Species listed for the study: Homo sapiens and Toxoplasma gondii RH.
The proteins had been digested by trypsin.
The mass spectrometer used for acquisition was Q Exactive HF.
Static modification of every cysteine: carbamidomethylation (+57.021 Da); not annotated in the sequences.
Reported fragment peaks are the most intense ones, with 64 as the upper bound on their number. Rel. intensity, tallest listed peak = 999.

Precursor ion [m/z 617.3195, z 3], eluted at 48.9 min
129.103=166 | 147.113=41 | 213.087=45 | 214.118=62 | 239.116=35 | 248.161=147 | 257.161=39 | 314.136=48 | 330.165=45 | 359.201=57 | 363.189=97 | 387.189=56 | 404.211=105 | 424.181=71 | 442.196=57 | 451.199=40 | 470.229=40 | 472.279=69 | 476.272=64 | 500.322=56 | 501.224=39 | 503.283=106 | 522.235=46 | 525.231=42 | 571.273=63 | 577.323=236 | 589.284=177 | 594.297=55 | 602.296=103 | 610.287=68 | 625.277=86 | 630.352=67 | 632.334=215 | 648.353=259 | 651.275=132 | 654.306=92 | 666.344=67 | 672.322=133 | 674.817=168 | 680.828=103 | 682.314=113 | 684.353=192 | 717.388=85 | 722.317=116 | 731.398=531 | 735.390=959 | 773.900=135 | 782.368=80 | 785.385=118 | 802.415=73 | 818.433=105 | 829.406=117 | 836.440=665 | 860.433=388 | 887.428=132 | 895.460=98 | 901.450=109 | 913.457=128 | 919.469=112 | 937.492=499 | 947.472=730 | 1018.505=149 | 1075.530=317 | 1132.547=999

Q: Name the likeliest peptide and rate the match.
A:
1) IKTEPDTQTTSATLDTK 0.99

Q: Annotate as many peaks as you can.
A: 129.103: y1-H2O, 147.113: y1, 213.087: internal PD, 248.161: y2, 314.136: internal PDT, 330.165: internal TLD, 363.189: y3, 442.196: internal PDTQ, 472.279: b4, 476.272: y4, 577.323: y5, 630.352: y6-H2O, 648.353: y6, 666.344: b6-H2O, 680.828: y13-H2O^2, 684.353: b6, 717.388: y7-H2O, 735.390: y7, 818.433: y8-H2O, 836.440: y8, 860.433: y16-NH3^2, 895.460: b8-H2O, 913.457: b8, 919.469: y9-H2O, 937.492: y9

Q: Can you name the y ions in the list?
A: y1, y2, y3, y4, y5, y6, y7, y8 and y9.

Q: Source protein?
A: Endonuclease IV APN (BN1205_082440, B9QDU2, Toxoplasma gondii), residues 264 to 280.

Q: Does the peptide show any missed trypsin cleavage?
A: 1, after K2.

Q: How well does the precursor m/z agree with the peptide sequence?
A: The computed m/z is 617.3178; the error is therefore +2.7 ppm.